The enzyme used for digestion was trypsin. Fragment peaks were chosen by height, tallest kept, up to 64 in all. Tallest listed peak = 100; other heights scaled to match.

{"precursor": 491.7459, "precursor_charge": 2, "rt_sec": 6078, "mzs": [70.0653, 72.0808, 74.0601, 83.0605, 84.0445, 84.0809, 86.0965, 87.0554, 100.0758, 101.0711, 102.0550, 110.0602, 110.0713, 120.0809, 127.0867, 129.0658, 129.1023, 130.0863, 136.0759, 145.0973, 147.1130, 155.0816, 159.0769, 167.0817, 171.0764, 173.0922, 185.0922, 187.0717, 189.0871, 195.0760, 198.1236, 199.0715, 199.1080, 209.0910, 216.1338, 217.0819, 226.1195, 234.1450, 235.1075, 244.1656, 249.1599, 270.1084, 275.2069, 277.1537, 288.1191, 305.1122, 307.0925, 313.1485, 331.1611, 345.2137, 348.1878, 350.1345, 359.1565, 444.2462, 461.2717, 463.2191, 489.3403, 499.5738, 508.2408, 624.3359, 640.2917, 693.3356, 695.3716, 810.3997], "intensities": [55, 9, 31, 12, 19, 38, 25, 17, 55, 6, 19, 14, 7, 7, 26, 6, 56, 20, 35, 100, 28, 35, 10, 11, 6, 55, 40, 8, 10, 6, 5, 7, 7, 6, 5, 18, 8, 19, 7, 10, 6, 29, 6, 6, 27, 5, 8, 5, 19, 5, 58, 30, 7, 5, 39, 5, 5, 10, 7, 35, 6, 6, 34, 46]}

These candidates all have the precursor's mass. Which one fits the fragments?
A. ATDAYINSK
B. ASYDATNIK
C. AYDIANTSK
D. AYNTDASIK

ATDAYINSK, option A. The number of matched b and y ions is 10 for A, 2 for B, 5 for C and 2 for D.

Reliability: confident, 99%
Assignments: 145.0973 -> a2, 348.1878 -> y3, 129.1023 -> y1-H2O, 173.0922 -> b2, 810.3997 -> y7, 461.2717 -> y4, 84.0809 -> imm(K-NH3), 155.0816 -> b2-H2O, 624.3359 -> y5, 136.0759 -> imm(Y), 695.3716 -> y6, 74.0601 -> imm(T), 350.1345 -> internal-DAY, 270.1084 -> b3-H2O, 147.1130 -> y1, 288.1191 -> b3, 86.0965 -> imm(L/I), 130.0863 -> y1-NH3, 331.1611 -> y3-NH3, 234.1450 -> y2, 217.0819 -> internal-TD, 87.0554 -> imm(N), 159.0769 -> internal-DA-CO, 189.0871 -> internal-TD-CO, 187.0717 -> internal-DA, 235.1075 -> internal-AY, 199.0715 -> internal-TD-H2O, 359.1565 -> b4, 277.1537 -> internal-YI, 249.1599 -> internal-YI-CO, 444.2462 -> y4-NH3, 216.1338 -> y2-H2O, 463.2191 -> internal-DAYI